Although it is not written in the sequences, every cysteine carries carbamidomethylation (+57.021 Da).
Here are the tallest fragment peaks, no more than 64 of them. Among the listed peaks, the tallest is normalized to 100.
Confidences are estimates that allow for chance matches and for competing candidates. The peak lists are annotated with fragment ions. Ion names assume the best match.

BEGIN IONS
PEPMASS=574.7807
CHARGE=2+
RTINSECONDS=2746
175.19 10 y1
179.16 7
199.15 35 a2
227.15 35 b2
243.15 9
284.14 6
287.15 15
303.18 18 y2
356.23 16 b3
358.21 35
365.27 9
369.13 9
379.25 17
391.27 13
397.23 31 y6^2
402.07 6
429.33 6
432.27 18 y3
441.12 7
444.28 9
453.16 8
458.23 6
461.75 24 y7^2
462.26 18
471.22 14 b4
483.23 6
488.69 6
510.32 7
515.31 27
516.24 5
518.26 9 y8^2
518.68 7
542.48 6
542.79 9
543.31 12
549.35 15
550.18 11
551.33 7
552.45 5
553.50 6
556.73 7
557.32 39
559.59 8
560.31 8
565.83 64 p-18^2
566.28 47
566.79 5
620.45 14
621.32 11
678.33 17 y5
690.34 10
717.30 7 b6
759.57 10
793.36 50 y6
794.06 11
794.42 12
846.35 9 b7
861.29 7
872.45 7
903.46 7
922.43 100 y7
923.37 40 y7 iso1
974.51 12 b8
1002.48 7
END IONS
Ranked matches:
- LLEDVM(ox)EQR	99%
PTMs: oxidation on M6
Calculated mass: 1147.5543 Da
Cleavages seen: 7 of 8
Protein's organism: Prymnesium parvum
Precursor neutral mass: 1147.547 Da
Stretches of unproven order: V5-M6

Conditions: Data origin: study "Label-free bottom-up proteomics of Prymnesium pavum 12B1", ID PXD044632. The sample comes from Prymnesium parvum. Recorded for this sample: strain: 12B1; material: lyophilized cell pellet; extract: tryptic peptides (urea/SDS lysate). Proteins were cut into peptides with trypsin. The mass spectrometer used was Orbitrap Fusion, with CID as the fragmentation method. MS2 resolution: low (0.5 m/z tolerance).